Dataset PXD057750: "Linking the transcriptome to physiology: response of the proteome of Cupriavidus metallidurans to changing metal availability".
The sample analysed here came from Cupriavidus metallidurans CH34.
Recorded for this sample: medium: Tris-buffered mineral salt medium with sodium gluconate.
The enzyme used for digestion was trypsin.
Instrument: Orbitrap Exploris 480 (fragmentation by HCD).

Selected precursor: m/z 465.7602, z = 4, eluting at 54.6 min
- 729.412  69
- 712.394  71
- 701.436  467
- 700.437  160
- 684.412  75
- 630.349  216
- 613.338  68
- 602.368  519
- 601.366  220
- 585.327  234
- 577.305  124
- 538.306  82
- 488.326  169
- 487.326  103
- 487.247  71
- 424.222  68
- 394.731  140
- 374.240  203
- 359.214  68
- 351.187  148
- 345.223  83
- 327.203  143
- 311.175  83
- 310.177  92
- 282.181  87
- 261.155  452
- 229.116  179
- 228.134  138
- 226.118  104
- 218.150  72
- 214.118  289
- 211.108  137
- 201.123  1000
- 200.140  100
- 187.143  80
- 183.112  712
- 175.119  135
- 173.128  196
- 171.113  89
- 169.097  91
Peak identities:
m/z 394.73: b8(2+)
m/z 175.12: y1
m/z 345.22: y3
m/z 487.25: y10(2+)
m/z 359.21: b7(2+)
Candidates:
1. RAAHIPAAVAGGQDSIGLR (0.90)
Modifications: none | Monoisotopic mass: 1859.0126 Da | Share of listed intensity explained: 7% | Bond coverage: 5 of 18 | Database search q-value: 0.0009 | Protein's organism: Cupriavidus metallidurans | Observed mass: 1859.012 Da
Further peaks fit a co-eluting peptide: EVVNLLNK, charge 2, m/z 464.78; its peaks: b2 229.12, y2 261.16, y3 374.24, y4 487.33, y5 601.37, y6 700.44